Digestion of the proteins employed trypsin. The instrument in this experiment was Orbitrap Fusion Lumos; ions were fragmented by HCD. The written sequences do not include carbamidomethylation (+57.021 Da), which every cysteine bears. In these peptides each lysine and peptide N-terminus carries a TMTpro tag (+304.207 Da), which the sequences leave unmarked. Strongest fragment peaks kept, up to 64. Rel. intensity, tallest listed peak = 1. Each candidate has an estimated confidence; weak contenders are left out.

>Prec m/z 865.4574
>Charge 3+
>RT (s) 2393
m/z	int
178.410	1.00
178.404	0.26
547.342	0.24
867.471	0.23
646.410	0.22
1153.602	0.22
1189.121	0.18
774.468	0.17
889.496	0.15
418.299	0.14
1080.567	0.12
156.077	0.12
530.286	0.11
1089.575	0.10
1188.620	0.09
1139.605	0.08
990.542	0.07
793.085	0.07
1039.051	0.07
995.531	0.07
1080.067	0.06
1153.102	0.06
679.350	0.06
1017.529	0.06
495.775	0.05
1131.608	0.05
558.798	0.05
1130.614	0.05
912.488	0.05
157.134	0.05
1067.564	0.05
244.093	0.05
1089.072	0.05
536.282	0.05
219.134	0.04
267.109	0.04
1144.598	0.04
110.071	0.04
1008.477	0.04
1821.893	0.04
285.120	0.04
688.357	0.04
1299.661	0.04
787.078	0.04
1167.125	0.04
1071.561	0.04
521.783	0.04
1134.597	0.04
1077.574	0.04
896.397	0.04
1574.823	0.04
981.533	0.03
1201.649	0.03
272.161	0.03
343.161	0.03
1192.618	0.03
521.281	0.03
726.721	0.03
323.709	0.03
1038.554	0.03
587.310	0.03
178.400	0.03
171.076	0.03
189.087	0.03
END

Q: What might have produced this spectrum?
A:
1) IEVQDTSGGTTALRPSASTQALS | 99%

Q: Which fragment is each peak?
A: y2 219.134 | y3-H2O 272.161 | int VQD 343.161 | b1 418.299 | b2 547.342 | b3 646.410 | b4 774.468 | b14²⁺ 867.471 | b5 889.496 | b6 990.542 | y10 1017.529 | b18²⁺ 1038.554 | b18²⁺+i 1039.051 | b7 1077.574 | b19-H2O²⁺ 1080.067 | b19-NH3²⁺ 1080.567 | b19²⁺ 1089.072 | b19²⁺+i 1089.575 | y11 1130.614 | y11+i 1131.608 | b8 1134.597 | b20-NH3²⁺ 1144.598 | b20²⁺ 1153.102 | b21²⁺ 1188.620 | b21²⁺+i 1189.121 | y12 1201.649

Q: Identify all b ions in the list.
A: b1, b2, b3, b4, b5, b6, b7, b8, b14, b18, b19, b20 and b21.

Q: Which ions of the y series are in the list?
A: y2, y10, y11 and y12.

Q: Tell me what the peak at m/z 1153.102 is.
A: mz=1153.102; ion=b20²⁺; description=the first 20 residues (IEVQDTSGGTTALRPSASTQ), charge 2+

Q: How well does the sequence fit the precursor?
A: Taking 865.4579 as the calculated m/z, the error equals -0.6 ppm.